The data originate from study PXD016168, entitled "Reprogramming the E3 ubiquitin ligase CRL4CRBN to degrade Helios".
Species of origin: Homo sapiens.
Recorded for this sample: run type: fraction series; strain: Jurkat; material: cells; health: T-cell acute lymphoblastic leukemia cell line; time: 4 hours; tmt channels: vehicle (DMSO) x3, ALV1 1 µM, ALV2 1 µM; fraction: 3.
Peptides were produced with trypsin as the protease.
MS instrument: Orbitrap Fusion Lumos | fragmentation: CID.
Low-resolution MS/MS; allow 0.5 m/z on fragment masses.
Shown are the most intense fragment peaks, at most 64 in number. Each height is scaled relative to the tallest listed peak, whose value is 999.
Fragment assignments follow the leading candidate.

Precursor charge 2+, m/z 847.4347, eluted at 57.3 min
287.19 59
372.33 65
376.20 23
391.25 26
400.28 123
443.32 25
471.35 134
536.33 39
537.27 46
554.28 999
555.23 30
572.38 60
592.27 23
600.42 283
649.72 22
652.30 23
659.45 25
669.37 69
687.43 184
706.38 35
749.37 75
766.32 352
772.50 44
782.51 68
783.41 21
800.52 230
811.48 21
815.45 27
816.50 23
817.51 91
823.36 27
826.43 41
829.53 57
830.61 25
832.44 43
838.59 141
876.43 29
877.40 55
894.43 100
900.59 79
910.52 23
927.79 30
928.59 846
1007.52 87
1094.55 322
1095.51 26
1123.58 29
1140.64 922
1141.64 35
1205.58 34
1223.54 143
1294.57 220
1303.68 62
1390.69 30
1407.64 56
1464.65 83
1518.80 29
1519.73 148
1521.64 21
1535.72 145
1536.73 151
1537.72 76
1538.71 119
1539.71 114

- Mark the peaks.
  {"391.25": "y3", "554.28": "y4", "766.32": "y6", "894.43": "y7", "1007.52": "y8", "1094.55": "y9", "1223.54": "y10", "1294.57": "y11", "1407.64": "y12", "400.28": "b2", "471.35": "b3", "600.42": "b4", "687.43": "b5", "800.52": "b6", "928.59": "b7", "1140.64": "b9", "1303.68": "b10", "1519.73": "b12", "536.33": "y4-18", "537.27": "y4-17", "652.30": "y5-17", "749.37": "y6-17", "876.43": "y7-18", "877.40": "y7-17", "1205.58": "y10-18", "782.51": "b6-18", "910.52": "b7-18", "1123.58": "b9-17", "372.33": "a2", "443.32": "a3", "572.38": "a4", "659.45": "a5", "772.50": "a6", "900.59": "a7", "838.59": "prec-18(2+)", "555.23": "y4+i", "783.41": "b6-18+i", "1095.51": "y9+i", "1141.64": "b9+i"}

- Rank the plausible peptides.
  * (tmt)-GLAESLQPDYSER [0.99]